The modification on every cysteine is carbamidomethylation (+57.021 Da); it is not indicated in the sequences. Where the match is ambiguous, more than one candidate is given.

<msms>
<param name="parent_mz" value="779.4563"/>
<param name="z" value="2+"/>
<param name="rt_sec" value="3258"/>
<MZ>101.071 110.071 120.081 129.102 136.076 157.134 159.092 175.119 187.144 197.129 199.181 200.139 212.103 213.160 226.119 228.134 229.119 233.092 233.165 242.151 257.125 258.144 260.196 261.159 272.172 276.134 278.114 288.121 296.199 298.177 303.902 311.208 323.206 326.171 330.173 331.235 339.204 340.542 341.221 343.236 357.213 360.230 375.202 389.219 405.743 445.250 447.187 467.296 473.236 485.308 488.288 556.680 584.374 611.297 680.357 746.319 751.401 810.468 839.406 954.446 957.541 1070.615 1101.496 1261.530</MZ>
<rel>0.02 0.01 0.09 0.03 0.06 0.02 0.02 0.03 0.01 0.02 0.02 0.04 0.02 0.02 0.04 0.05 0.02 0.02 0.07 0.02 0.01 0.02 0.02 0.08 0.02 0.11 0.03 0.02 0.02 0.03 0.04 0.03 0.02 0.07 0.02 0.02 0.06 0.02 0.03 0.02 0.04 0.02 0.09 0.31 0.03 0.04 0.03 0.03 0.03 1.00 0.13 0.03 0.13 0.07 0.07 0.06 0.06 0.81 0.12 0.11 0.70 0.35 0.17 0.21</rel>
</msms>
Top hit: IFQVIFPEVPGALK (almost certain)
Modified residues: none; Calculated monoisotopic mass: 1556.8967 Da; Explained intensity: 75%; Bonds covered: 10 of 13; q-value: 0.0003; Protein: Threonine dehydratase (PPAR00522_LOCUS15171, A0A7S0YKJ5); Protein positions: 540-553; Neutral mass: 1556.898 Da; Order not shown by the fragments: I1-F2, P10-G11, L13-K14
What each peak is:
- y2, 260.196
- y3, 331.235
- y5, 485.308
- y6, 584.374
- y7^2, 357.213
- y8, 810.468
- y8^2, 405.743
- y9, 957.541
- y10, 1070.615
- b2, 261.159
- b3, 389.219
- b4, 488.288
- y1-H2O, 129.102
- a2, 233.165
- internal-VP, 197.129
- internal-QV-CO, 200.139
- internal-VI, 213.160
- internal-PGA, 226.119
- internal-QV, 228.134
- internal-EV, 229.119
- internal-GAL, 242.151
- internal-FQ, 276.134
- internal-PEV, 326.171
- internal-PGAL, 339.204
- internal-QVI, 341.221
- internal-VIF, 360.230
- internal-FQV, 375.202
- internal-FPEV, 473.236
- imm Q, 101.071
- imm F, 120.081

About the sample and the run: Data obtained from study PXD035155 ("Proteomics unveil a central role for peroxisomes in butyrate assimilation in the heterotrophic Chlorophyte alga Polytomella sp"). The specimen is from Polytomella sp. SAG 198.80. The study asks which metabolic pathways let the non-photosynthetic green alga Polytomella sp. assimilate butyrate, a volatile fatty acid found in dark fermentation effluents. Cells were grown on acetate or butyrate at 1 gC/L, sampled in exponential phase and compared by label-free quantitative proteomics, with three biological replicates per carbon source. The sample: strain: SAG 198.80; material: cells; medium: HBP medium with butyrate (1 gC/L); time: exponential growth phase. The digestion used trypsin. What were the spectra measured on? Q Exactive HF.